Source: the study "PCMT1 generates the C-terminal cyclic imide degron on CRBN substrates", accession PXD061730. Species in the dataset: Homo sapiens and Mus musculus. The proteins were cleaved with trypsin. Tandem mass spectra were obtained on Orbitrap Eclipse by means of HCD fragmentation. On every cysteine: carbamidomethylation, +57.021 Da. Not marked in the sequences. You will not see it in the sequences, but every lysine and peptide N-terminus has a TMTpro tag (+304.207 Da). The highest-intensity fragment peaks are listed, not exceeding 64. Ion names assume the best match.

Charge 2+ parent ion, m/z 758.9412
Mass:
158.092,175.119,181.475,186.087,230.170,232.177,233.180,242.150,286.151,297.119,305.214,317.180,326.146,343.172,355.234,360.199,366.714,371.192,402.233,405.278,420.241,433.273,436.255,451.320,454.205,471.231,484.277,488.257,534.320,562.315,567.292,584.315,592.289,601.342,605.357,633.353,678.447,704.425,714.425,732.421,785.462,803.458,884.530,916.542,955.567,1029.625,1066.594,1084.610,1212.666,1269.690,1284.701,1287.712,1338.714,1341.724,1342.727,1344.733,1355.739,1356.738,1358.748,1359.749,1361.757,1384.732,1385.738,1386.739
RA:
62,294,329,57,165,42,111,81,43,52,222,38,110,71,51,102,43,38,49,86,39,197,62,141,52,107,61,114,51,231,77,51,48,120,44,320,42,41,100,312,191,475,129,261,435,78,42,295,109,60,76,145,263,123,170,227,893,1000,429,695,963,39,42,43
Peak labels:
158.092	y1-NH3+
175.119	y1+
242.150	internal AVA
286.151	y2-NH3+
305.214	whole tag
343.172	y3-NH3+
355.234	internal LLQ
360.199	y3+
371.192	internal EAVA
405.278	a1+
433.273	b1+
471.231	y4-NH3+
488.257	y4+
534.320	a2+
562.315	b2+
584.315	y5-NH3+
601.342	y5+
605.357	a3+
633.353	b3+
704.425	a4+
714.425	y6+
732.421	b4+
785.462	y7+
803.458	b5+
884.530	y8+
916.542	b6+
955.567	y9+
1029.625	b7+
1066.594	y10-H2O+
1084.610	y10+
Best hit: QEAVALLQGQR (prob. 0.99)
PTMs: only the fixed ones
Calculated mass: 1515.8694 Da
Precursor mass error: -1.0 ppm
Share of listed intensity explained: 41%
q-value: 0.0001
Order taken from the database: G9-Q10